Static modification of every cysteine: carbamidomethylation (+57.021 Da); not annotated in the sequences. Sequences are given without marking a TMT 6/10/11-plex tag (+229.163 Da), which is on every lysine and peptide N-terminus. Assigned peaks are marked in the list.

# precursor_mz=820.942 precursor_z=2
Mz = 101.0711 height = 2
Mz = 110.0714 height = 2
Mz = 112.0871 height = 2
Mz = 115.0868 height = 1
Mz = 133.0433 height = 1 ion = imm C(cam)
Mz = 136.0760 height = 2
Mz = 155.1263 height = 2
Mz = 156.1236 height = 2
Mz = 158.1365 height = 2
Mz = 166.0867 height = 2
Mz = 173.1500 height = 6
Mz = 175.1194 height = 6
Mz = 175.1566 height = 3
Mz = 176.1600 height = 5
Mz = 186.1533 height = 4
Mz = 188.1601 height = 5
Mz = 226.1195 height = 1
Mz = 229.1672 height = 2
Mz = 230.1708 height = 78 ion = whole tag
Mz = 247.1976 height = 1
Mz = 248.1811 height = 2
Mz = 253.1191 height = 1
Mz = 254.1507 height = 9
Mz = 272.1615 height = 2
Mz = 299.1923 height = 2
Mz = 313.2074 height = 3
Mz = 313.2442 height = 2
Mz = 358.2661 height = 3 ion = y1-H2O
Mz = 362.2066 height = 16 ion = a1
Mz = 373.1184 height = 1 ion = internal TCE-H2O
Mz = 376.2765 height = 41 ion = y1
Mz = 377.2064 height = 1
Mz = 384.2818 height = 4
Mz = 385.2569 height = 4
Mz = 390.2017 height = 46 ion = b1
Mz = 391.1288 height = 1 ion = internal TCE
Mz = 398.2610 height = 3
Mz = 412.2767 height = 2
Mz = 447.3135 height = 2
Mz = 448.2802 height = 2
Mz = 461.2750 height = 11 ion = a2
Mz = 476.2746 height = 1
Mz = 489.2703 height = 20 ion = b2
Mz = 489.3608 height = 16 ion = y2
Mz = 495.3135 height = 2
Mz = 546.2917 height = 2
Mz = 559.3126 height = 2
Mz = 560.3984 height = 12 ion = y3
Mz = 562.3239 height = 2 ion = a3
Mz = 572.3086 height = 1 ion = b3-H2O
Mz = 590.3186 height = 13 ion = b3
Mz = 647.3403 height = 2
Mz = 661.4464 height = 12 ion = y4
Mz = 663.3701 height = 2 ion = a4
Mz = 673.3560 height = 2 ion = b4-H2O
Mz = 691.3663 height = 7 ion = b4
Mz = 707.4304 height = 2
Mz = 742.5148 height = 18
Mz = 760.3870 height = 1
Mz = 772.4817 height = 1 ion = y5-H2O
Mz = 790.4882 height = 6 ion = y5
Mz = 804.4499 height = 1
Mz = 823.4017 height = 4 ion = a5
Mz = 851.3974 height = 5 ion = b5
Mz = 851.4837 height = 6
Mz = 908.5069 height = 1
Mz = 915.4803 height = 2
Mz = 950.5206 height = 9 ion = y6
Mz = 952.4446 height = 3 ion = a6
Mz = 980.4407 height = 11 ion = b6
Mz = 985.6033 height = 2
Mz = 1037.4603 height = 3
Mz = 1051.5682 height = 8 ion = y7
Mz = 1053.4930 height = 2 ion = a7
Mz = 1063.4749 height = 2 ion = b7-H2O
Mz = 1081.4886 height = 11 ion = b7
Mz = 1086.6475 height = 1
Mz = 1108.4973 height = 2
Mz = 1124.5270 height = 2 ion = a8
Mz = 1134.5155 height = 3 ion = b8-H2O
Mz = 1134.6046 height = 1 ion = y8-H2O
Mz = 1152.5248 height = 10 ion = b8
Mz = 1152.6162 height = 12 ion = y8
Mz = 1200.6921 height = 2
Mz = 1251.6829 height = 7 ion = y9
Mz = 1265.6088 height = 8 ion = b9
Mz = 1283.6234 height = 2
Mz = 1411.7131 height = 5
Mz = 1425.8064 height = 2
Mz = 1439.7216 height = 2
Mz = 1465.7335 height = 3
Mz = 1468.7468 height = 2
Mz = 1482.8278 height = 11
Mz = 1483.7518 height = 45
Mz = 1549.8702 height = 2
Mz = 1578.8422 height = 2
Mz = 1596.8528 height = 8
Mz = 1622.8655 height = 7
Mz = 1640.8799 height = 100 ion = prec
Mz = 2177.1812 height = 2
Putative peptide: CVTTCETALK (high, 99%)
Modifications: only the fixed ones
Calculated monoisotopic mass: 1639.8679 Da
Intensity explained: 68%
Bond coverage: 9 of 9
Protein: Bifunctional polynucleotide phosphatase/kinase (PNKP, Q96T60)
Position in protein: 405-414

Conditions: Material from Homo sapiens was analysed. Conditions of this sample: strain: iPSC line with NKX2-1 GFP and SFTPC tdTomato reporters; material: iPSC-derived alveolar epithelial type 2 cells; genotype: doxycycline-inducible KRAS G12D in AAVS1; extract: whole proteome; tmt mix: doxycycline vs vehicle. The protease used was trypsin. Instrument | Q Exactive HF-X. The software merged each recognised isotope cluster into one peak at charge 1.